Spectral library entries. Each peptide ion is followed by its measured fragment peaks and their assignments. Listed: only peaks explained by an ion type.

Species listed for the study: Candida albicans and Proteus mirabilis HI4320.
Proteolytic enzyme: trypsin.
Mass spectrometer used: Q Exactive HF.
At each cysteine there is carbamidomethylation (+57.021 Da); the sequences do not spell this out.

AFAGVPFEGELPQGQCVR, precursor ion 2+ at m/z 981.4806
1516.719 : 100 y13
1419.653 : 8 y12
1272.596 : 14 y11
1143.555 : 33 y10
957.491 : 25 y8
844.407 : 89 y7
827.381 : 14 y7-NH3
673.313 : 7 int PFEGEL
619.294 : 13 y5
560.236 : 16 int PFEGE
434.217 : 5 y3
431.191 : 6 int PFEG
411.194 : 7 int PQGQ
401.218 : 13 int GVPF
374.170 : 18 int PFE
347.170 : 34 b4
344.196 : 12 int VPF
319.176 : 12 a4
290.149 : 15 b3
276.134 : 18 int FAG
245.128 : 23 int PF
228.134 : 22 int AGV
219.112 : 34 b2
217.133 : 33 int PF-CO
191.117 : 31 a2
175.119 : 11 y1
120.081 : 36 imm(F)
How sure: 0.99

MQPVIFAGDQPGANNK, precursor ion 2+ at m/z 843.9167
1231.609 : 15 y12
1118.513 : 23 y11
971.465 : 13 y10
900.413 : 16 y9
711.343 : 20 y7-NH3
600.309 : 68 y6
583.287 : 24 y6-NH3
456.224 : 10 b4
375.198 : 11 y3
310.213 : 28 int PVI
261.157 : 9 y2
260.106 : 48 b2
244.093 : 16 int DQ
243.080 : 19 b2-NH3
226.118 : 12 int QP
197.128 : 100 int PV
169.133 : 76 int PV-CO
147.113 : 9 y1
130.087 : 9 y1-NH3
129.102 : 17 y1-H2O
120.081 : 16 imm(F)
How sure: 0.99

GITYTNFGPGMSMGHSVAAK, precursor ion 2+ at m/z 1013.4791
1376.630 : 29 y14
1229.578 : 84 y13
1211.559 : 19 y13-H2O
1172.557 : 70 y12
1075.501 : 19 y11
887.444 : 55 y9
800.405 : 22 y8
669.369 : 53 y7
612.349 : 50 y6
475.289 : 46 y5
417.214 : 21 b4-H2O
388.254 : 23 y4
366.166 : 26 int TYT
363.169 : 20 int TNF
348.153 : 33 int TYT-H2O
289.187 : 54 y3
272.161 : 88 b3
265.118 : 71 int TY
262.118 : 22 int NF
254.150 : 98 b3-H2O
247.108 : 21 int TY-H2O
237.124 : 100 int TY-CO
218.150 : 33 y2
216.098 : 37 int TN
171.113 : 73 b2
147.113 : 44 y1
143.118 : 86 a2
136.076 : 94 imm(Y)
130.086 : 19 y1-NH3
129.103 : 52 y1-H2O
120.081 : 21 imm(F)
How sure: 0.99

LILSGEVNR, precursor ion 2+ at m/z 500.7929
887.493 : 6 y8
774.411 : 76 y7
757.384 : 6 y7-NH3
661.327 : 57 y6
574.294 : 21 y5
557.270 : 2 y5-NH3
388.230 : 15 y3
387.188 : 5 int LSGE
373.171 : 3 int SGEV
371.201 : 5 y3-NH3
289.162 : 4 y2
274.104 : 9 int SGE
272.136 : 11 y2-NH3
227.175 : 31 b2
201.123 : 4 int LS
199.181 : 100 a2
183.113 : 4 int LS-H2O
175.119 : 20 y1
173.129 : 4 int LS-CO
158.092 : 6 y1-NH3
145.061 : 4 int SG
How sure: 0.99